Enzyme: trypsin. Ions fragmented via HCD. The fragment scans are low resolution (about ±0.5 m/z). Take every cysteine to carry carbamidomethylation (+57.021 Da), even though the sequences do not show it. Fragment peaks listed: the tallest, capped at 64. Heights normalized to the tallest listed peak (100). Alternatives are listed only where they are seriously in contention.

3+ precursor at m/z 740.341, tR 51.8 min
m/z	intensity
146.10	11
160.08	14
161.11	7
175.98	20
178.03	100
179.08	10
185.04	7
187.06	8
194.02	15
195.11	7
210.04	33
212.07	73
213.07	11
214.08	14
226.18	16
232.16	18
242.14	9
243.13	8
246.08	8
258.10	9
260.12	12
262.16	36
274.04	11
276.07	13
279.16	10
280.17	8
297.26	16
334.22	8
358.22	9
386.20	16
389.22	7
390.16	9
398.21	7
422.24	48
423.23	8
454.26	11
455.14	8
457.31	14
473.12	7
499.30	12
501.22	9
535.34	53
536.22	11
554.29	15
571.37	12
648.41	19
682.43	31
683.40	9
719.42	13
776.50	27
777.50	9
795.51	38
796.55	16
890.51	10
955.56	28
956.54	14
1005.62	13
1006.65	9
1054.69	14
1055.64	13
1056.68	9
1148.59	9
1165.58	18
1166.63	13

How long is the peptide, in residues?
19 residues in total.

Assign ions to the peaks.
{"y2": 262.16, "y3": 422.24, "y3^2": 212.07, "y4": 535.34, "y5": 648.41, "y6": 719.42, "y7": 776.50, "y8": 890.51, "y9": 1005.62, "y10": 1165.58, "b2": 226.18, "b3": 297.26, "b5": 554.29, "b6": 682.43, "b7": 795.51, "b7^2": 398.21, "b8": 955.56, "b9": 1054.69, "y10-NH3": 1148.59, "b3-H2O": 279.16, "y3 isotope": 423.23, "y4 isotope": 536.22, "b6 isotope": 683.40, "b7 isotope": 796.55, "b8 isotope": 956.54, "y9 isotope": 1006.65, "y10 isotope": 1166.63}

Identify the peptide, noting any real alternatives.
* KPAPCQICVCDNGAILCDK: confident, 99%

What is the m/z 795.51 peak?
You are looking at b7 at m/z 795.51, which corresponds to the first 7 residues (KPAPCQI), charge 1+.

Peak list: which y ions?
y2, y3, y4, y5, y6, y7, y8, y9 and y10.

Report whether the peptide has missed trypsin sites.
There are none.